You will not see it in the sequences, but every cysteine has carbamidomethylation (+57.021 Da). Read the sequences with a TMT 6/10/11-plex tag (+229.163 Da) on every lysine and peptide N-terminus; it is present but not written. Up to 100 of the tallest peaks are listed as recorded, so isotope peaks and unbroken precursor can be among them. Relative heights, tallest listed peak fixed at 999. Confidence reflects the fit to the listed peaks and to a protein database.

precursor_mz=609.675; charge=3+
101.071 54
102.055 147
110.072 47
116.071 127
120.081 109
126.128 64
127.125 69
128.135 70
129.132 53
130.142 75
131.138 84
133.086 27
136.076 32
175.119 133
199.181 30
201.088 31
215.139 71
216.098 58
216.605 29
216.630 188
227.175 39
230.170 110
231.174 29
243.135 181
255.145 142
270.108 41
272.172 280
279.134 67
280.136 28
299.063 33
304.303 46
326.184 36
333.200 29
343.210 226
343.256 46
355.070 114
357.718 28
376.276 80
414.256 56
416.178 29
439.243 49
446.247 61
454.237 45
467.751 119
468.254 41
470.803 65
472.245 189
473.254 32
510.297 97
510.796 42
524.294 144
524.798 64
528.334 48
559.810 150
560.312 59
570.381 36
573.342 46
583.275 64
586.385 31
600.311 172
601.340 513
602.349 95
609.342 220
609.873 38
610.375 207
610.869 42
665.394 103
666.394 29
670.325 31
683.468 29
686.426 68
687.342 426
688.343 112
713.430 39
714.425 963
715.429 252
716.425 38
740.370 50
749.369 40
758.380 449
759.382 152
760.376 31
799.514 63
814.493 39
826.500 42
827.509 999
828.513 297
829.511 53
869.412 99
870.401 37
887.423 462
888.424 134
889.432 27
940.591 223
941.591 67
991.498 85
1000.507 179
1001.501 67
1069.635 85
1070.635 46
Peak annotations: 101.071 imm Q, 102.055 imm E, 126.128 tag reporter, 127.125 tag reporter, 128.135 tag reporter, 129.132 tag reporter, 130.142 tag reporter, 131.138 tag reporter, 175.119 y1, 199.181 int. LL-CO, 201.088 int. EA, 215.139 int. EL-CO, 216.098 int. SQ, 227.175 int. LL, 230.170 whole tag, 231.174 whole tag isotope, 243.135 int. EL, 255.145 y2-NH3, 272.172 y2, 326.184 y3-NH3, 343.210 y3, 343.256 b1, 416.178 int. EASQ, 454.237 y4-H2O, 573.342 a3, 600.311 y5, 601.340 b3, 602.349 b3 isotope, 686.426 a4, 687.342 y6, 688.343 y6 isotope, 714.425 b4, 715.429 b4 isotope, 740.370 y7-H2O, 758.380 y7, 759.382 y7 isotope, 799.514 a5, 827.509 b5, 828.513 b5 isotope, 829.511 b5 2nd isotope, 869.412 y8-H2O, 870.401 y8-NH3, 887.423 y8, 888.424 y8 isotope, 889.432 y8 2nd isotope, 940.591 b6, 941.591 b6 isotope, 1000.507 y9, 1001.501 y9 isotope, 1069.635 b7, 1070.635 b7 isotope
Best hit: LEELLLEASQEAPR
Estimated probability: 99%
Calculated mass: 1825.9988 Da
Bonds covered: 11 of 13
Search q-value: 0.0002
Order not shown by the fragments: Q10-E11

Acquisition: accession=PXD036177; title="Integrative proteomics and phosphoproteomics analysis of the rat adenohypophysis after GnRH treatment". The biological source of the sample is Rattus norvegicus. Sample conditions: material: adenohypophysis; multiplexed conditions: negative control and GnRH (gonadorelin) treated. Protease for the digest: trypsin. The spectra come from Q Exactive HF, and fragmentation was by HCD.